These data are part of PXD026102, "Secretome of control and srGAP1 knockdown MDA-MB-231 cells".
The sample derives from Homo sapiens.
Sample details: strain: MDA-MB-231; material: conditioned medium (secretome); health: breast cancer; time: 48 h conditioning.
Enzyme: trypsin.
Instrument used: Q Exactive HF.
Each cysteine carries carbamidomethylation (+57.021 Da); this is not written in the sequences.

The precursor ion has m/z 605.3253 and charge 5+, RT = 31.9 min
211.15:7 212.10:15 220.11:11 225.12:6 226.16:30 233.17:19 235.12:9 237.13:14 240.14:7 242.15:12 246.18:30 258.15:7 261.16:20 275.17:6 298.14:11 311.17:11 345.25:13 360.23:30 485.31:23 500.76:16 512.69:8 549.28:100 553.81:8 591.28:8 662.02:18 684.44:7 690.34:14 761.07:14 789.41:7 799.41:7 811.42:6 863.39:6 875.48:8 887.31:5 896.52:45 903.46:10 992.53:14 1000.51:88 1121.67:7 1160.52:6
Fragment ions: y2 +QK at 275.17; y4 +PL at 485.31; y6 +KA at 684.44; y8 +PD at 896.52; y10 +PK at 1121.67; y14²⁺ at 811.42; y15²⁺ +K at 875.48; y17²⁺ +PH at 992.53; y17³⁺ at 662.02; y20³⁺ +PAE at 761.07; y2-NH3 at 258.15; internal-PAE at 298.14
Suggested sequence: SVLQSINPAEPHKECPNPKPDKAPLQK
Confidence: probable
Modifications: only the fixed ones | Calculated mass: 3021.5706 Da | Precursor mass error: +6.5 ppm | Explained intensity: 24% | Organism: Homo sapiens | Measured neutral mass: 3021.590 Da | Order not shown by the fragments: S1-N7, P8-E10, P11-H12, E14-N17, P18-K19, P20-D21, K22-A23, P24-L25, Q26-K27
Likely co-fragmented peptide: LPPNVVEESAR, charge 2, m/z 605.83; its peaks: b2 at 211.15; y5 at 591.28; y6 at 690.34; y7 at 789.41; y8 at 903.46; y9 at 1000.51